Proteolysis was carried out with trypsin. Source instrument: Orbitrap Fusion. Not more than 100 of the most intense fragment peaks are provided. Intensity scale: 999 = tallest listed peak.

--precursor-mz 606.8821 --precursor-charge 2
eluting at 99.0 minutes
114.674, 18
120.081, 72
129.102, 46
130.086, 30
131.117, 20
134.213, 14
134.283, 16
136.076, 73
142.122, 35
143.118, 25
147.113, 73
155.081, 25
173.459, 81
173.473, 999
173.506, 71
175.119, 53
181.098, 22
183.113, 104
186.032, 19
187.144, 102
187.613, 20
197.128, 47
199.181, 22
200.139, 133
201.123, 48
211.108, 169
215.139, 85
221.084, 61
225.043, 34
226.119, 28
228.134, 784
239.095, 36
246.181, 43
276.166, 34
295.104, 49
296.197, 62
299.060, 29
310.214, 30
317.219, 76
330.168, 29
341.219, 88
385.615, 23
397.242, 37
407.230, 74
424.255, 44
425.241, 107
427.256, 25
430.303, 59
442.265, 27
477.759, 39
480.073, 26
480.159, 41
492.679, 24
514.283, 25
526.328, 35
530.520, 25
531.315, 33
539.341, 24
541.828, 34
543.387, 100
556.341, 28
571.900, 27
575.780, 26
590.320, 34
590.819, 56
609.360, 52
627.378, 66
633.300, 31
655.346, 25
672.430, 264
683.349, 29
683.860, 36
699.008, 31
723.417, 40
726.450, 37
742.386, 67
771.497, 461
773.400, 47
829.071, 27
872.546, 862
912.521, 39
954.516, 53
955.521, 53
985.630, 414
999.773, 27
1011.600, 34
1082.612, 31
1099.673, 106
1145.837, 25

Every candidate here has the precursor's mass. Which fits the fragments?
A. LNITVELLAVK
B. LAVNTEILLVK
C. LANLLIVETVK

It's A: LNITVELLAVK. b and y ion matches: 13 for A, 3 for B and 3 for C.

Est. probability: 0.99
Peak annotations: 129.102: y1-18 | 130.086: y1-17 | 147.113: y1 | 183.113: int. TV-18 | 187.144: int. IT-28 | 197.128: int. IT-18 | 200.139: a2 | 201.123: int. TV | 211.108: b2-17 | 215.139: int. IT | 228.134: b2 | 246.181: y2 | 317.219: y3 | 330.168: int. TVE | 341.219: b3 | 424.255: b4-18 | 425.241: b4-17 | 427.256: int. ELLA | 430.303: y4 | 442.265: b4 | 541.828: y10-17(2+) | 543.387: y5 | 672.430: y6 | 771.497: y7 | 872.546: y8 | 985.630: y9 | 1099.673: y10